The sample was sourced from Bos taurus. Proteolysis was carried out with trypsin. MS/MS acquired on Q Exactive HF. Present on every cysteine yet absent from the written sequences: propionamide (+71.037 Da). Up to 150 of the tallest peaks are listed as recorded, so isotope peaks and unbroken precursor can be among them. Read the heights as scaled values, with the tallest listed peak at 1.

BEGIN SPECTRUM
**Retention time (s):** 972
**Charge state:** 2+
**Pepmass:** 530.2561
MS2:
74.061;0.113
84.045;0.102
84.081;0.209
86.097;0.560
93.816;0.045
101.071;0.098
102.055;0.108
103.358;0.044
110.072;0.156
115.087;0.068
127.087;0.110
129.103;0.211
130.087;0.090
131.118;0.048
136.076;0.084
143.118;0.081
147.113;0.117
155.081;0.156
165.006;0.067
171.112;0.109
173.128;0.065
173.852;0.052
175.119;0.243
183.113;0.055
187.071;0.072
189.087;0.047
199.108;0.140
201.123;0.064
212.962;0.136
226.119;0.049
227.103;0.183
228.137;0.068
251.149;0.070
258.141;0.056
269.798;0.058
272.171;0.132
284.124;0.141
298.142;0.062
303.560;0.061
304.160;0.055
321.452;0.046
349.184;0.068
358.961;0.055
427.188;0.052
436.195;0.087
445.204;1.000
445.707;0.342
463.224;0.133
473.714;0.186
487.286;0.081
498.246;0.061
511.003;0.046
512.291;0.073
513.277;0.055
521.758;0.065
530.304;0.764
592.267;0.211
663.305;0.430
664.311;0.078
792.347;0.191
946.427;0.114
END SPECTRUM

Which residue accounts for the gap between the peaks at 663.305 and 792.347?
The separation is 129.042, consistent with glutamate (E) at residue mass 129.043.

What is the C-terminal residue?
R (arginine).

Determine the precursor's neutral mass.
The expression (m/z − 1.00728) × 2 evaluates to 1058.498 Da.

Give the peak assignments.
445.204 is y8^2+ | 86.097 is immonium L/I | 663.305 is y6 | 445.707 is y8^2+ isotope | 175.119 is y1 | 592.267 is y5 | 792.347 is y7 | 473.714 is y9^2+ | 227.103 is int PE | 155.081 is int GP | 284.124 is int GPE | 199.108 is int PE-28 | 463.224 is y4 | 946.427 is y9 | 127.087 is int GP-28 | 171.112 is b2 | 102.055 is immonium E | 84.045 is immonium E-18 | 436.195 is y8-18^2+ | 143.118 is a2 | 664.311 is y6 isotope | 349.184 is y3 | 298.142 is int PEA

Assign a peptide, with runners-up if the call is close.
LGPEAENSSR (prob. 0.99)

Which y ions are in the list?
y1, y3, y4, y5, y6, y7, y8 and y9.

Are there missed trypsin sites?
Missed cleavages: none.

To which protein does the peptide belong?
Peroxisomal ATPase PEX6 (PEX6, A0AAA9S9G0), residues 166 to 175.